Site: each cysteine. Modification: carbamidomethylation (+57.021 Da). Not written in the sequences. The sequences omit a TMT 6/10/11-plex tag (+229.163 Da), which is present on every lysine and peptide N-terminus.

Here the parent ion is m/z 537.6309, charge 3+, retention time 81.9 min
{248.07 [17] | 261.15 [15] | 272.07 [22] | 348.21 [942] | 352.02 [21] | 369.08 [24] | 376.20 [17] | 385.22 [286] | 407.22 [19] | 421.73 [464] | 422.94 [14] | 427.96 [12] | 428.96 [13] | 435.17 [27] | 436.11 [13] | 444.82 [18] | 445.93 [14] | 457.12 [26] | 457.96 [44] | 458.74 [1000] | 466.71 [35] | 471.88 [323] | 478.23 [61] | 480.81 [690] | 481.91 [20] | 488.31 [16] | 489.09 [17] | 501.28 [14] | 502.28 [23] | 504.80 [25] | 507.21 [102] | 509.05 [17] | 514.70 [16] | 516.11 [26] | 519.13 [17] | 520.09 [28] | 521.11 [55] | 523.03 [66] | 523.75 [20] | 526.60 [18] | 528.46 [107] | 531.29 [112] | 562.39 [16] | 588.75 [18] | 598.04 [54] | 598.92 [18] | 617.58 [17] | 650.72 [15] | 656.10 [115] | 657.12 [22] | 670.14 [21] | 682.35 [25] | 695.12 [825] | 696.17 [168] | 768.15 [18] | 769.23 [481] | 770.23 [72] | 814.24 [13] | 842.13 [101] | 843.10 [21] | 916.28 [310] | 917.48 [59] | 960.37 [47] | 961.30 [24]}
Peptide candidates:
1. ESPLLFPYYPR	confident
Elemental formula: C76[13C]4H116N15[15N]O19
Calculated mass: 1609.8707 Da
Explained intensity: 72%
Bond coverage: 6 of 10
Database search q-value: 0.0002
Protein's organism: Mus musculus
Residues whose order the peaks leave open: E1-L4, P10-R11
Peak labels: [(435.17, "y3 +YPR"), (598.04, "y4 +Y"), (695.12, "y5 +P"), (348.21, "y5++"), (842.13, "y6 +F"), (421.73, "y6++"), (478.23, "y7++ +L"), (656.10, "b4"), (769.23, "b5 +L"), (385.22, "b5++"), (916.28, "b6 +F"), (458.74, "b6++"), (507.21, "b7++ +P"), (670.14, "b9++ +YY"), (531.29, "prec-H2O+++"), (598.92, "y4 isotope"), (657.12, "b4 isotope"), (696.17, "y5 isotope"), (770.23, "b5 isotope"), (843.10, "y6 isotope"), (917.48, "b6 isotope")]

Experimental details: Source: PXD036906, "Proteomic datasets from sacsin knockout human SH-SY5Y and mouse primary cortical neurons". The material is from Mus musculus. The sample was digested using trypsin. Fragmentation method: CID. Fragment m/z values are accurate only to about 0.5.